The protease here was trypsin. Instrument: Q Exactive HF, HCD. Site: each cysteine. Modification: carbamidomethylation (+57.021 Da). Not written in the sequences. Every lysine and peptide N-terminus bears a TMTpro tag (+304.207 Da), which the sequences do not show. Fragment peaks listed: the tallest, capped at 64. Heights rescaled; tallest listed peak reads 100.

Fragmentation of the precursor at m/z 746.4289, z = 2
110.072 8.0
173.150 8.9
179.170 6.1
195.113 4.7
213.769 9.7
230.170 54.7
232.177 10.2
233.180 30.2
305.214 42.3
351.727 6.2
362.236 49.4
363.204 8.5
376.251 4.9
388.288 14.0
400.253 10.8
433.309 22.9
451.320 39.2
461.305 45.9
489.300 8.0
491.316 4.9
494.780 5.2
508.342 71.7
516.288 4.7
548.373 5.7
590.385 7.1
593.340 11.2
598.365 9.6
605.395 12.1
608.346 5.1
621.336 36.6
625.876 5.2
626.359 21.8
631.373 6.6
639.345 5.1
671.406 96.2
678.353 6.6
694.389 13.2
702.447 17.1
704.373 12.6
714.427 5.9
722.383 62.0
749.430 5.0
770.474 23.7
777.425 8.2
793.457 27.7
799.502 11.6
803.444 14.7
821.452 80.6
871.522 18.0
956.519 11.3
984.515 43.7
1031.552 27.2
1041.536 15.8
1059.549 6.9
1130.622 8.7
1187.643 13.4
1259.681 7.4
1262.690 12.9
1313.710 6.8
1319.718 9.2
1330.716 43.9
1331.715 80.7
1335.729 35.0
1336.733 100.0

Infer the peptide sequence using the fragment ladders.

From precursor m/z 746.4289 and charge 2+, the neutral mass comes to 1490.843 Da.

y ladder (C-terminus first), start = water + proton (19.018):
y1 451.320: +432.302 = K(+304.21)
y2 508.342: +57.022 = G
y3 671.406: +163.064 = Y
y4 770.474: +99.068 = V
y5 871.522: +101.048 = T
y6 1031.552: +160.030 = C(+57.02)
y7 1130.622: +99.070 = V
What is left from the last y ion to MH+: 361.23 = G with the terminal +304.21

Reading from the N-terminal end, the b series starts at a proton (1.007):
b1 362.236: +361.229 = G with the terminal +304.21
b2 461.305: +99.069 = V
b3 621.336: +160.031 = C(+57.02)
b4 722.383: +101.047 = T
b5 821.452: +99.069 = V
b6 984.515: +163.063 = Y
b7 1041.536: +57.021 = G
Gap between the last b ion and the whole peptide (MH+, less water): 432.30 = K(+304.21)

The peptide GVCTVYGK is the match, with a theoretical mass of 1490.841 Da.

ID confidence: 99%
Labelled peaks: whole tag 305.214 | b1 362.236 | a2 433.309 | y1 451.320 | b2 461.305 | y2-NH3 491.316 | y2 508.342 | a3 593.340 | b3 621.336 | y3 671.406 | a4 694.389 | b4-H2O 704.373 | b4 722.383 | y4 770.474 | a5 793.457 | b5-H2O 803.444 | b5 821.452 | y5 871.522 | a6 956.519 | b6 984.515 | y6 1031.552 | b7 1041.536 | y7 1130.622